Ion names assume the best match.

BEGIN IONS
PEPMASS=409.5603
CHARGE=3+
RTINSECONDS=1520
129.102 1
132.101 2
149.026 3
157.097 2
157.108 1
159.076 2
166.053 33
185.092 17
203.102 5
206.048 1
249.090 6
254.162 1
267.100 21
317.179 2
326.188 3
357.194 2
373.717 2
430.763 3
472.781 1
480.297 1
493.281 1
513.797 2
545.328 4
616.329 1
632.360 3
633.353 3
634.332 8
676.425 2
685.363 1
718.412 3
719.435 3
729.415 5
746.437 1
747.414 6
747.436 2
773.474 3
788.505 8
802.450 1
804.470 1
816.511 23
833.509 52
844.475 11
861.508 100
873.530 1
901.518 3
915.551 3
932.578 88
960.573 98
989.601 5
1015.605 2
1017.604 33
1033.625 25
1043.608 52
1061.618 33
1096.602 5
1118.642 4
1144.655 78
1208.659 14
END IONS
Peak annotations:
- 166.053: y1+
- 267.100: y2+
- 254.162: b2+
- 326.188: b6++
- 861.508: b8+
- 960.573: b9+
- 1061.618: b10+
- 203.102: y2-CH4SO+
- 249.090: y2-H2O+
- 633.353: b6-H2O+
- 317.179: b6-H2O++
- 844.475: b8-NH3+
- 1043.608: b10-H2O+
- 833.509: a8+
- 932.578: a9+
- 1033.625: a10+
- 157.097: int(PS-CO)
- 185.092: int(PS)
Peptide call: RPRGPSPLVTM[Oxidation] (99%)
PTMs: oxidation on M11
Theoretical neutral mass: 1225.6601 Da
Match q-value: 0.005
Neutral mass: 1225.659 Da

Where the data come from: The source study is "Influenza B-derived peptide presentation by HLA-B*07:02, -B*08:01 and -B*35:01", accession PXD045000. The specimen is from Homo sapiens. Conditions of this sample: strain: C1R.B*07:02; material: B-lymphoblastoid cells; genotype: transfected with HLA-B*07:02; treatment: uninfected; extract: HLA class I peptides immunopurified with W6/32 antibody; fraction: pool 7. The peptides under study were measured in the absence of a protease digestion step. Recorded on Q Exactive.